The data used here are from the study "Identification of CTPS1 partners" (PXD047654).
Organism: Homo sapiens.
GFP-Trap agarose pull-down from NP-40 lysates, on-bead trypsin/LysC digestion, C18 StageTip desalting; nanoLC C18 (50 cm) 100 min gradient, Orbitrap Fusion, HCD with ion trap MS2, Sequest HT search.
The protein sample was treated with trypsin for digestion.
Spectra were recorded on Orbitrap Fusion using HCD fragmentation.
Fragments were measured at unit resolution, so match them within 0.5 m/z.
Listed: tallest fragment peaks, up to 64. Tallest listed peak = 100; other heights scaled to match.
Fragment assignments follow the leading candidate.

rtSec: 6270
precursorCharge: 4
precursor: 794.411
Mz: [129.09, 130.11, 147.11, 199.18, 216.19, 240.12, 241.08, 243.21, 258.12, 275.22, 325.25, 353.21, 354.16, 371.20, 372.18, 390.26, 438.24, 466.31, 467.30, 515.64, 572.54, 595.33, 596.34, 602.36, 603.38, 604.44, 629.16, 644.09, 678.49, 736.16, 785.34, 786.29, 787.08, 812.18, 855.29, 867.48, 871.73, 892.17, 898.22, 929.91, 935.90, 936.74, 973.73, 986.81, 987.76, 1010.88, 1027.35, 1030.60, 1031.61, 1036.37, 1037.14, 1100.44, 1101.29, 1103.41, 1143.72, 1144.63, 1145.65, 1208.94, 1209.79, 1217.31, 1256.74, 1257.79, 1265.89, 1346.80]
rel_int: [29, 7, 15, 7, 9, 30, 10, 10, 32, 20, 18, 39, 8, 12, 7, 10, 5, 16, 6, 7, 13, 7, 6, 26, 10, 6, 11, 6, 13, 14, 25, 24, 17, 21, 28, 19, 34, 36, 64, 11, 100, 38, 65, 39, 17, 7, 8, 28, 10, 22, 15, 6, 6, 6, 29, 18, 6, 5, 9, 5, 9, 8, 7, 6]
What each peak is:
* 147.11 = y1 +K
* 275.22 = y2 +K
* 390.26 = y3 +D
* 602.36 = y5 +PD
* 867.48 = y7 +HQ
* 1030.60 = y8 +Y
* 572.54 = y9++ +L
* 1256.74 = y10 +I
* 629.16 = y10++
* 678.49 = y11++ +V
* 736.16 = y12++ +D
* 871.73 = y15++ +GLT
* 986.81 = y17++ +TE
* 1036.37 = y18++ +V
* 1100.44 = y19++ +K
* 1217.31 = y21++ +FS
* 812.18 = y21+++
* 898.22 = y23+++ +EE
* 258.12 = b2 +EQ
* 371.20 = b3 +I
* 129.09 = y1-H2O
* 240.12 = b2-H2O
* 353.21 = b3-H2O
* 466.31 = b4-H2O
* 595.33 = b5-H2O
* 935.90 = y16++ or y24+++
* 1143.72 = y9 or y20++
* 603.38 = y5 iso1
* 1031.61 = y8 iso1
* 1257.79 = y10 iso1
Sequence: EQILEEFSKVTEGLTDVILYHQPDDKK - near certain
Modifications: none
Formula: C142H224N34O48
Intensity explained: 60%
Bond coverage: 18 of 26
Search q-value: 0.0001
Protein match: Heterogeneous nuclear ribonucleoprotein Q (SYNCRIP, O60506)
Location: 257-283
Neutral mass: 3173.615 Da